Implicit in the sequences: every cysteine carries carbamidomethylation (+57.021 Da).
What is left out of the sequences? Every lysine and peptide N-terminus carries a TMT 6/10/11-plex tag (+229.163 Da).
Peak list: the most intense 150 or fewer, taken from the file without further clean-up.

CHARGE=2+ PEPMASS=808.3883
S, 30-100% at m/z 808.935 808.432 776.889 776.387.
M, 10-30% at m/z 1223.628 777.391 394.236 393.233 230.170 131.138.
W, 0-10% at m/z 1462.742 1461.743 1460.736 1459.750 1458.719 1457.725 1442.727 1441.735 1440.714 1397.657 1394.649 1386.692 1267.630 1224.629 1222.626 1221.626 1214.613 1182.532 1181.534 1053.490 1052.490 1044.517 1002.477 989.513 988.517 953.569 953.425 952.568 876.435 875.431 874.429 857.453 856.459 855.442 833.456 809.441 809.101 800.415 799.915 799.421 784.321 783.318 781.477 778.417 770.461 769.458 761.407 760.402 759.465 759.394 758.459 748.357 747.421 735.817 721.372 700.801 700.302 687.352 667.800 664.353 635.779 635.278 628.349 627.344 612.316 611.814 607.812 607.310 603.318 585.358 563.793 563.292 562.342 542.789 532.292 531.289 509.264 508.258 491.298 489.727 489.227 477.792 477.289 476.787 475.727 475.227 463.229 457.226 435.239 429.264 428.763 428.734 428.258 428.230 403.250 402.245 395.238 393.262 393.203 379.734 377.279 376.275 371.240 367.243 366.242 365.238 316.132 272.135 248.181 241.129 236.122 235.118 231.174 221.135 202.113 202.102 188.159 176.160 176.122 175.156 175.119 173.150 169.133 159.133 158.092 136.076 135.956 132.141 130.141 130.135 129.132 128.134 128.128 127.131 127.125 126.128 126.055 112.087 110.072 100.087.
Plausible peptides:
- YDCDGLVEIM(+15.99)R	99%
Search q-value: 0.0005
Precursor neutral mass: 1614.762 Da
Order not shown by the fragments: C3-D4, G5-L6, I9-M10
What each peak is: 112.087 -> R-NH3 immonium; 126.128 -> reporter ion; 127.125 -> reporter ion; 127.131 -> reporter ion; 128.128 -> reporter ion; 128.134 -> reporter ion; 129.132 -> reporter ion; 130.135 -> reporter ion; 130.141 -> reporter ion; 131.138 -> reporter ion; 132.141 -> reporter ion isotope; 136.076 -> Y immonium; 158.092 -> y1-NH3; 175.119 -> y1; 176.122 -> y1 isotope; 230.170 -> whole tag; 231.174 -> whole tag isotope; 365.238 -> a1; 366.242 -> a1 isotope; 367.243 -> a1 2nd isotope; 371.240 -> y3-CH4SO; 393.233 -> b1; 394.236 -> b1 isotope; 395.238 -> b1 2nd isotope; 435.239 -> y3; 508.258 -> b2; 509.264 -> b2 isotope; 769.458 -> y7-CH4SO; 770.461 -> y7-CH4SO isotope; 776.387 -> precursor-CH4SO²⁺; 776.889 -> precursor-CH4SO²⁺ isotope; 777.391 -> precursor-CH4SO²⁺ 2nd isotope; 783.318 -> b4; 784.321 -> b4 isotope; 833.456 -> y7; 953.425 -> b6; 1044.517 -> y9-CH4SO; 1052.490 -> b7; 1053.490 -> b7 isotope; 1181.534 -> b8; 1182.532 -> b8 isotope

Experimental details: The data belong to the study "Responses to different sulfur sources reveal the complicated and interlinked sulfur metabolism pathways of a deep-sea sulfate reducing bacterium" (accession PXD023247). Sample: Oceanidesulfovibrio marinus. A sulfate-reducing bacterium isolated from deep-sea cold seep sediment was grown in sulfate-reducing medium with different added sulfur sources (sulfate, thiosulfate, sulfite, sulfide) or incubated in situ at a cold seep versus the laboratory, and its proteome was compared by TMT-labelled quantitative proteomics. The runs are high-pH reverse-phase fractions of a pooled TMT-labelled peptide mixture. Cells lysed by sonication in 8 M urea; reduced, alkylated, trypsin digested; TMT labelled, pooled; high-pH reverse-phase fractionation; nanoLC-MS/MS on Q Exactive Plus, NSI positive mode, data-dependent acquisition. Conditions of this sample: run type: fraction series; strain: CS1; material: cells. Digestion was done with trypsin. For these measurements the instrument was Q Exactive Plus and fragmentation was done by HCD.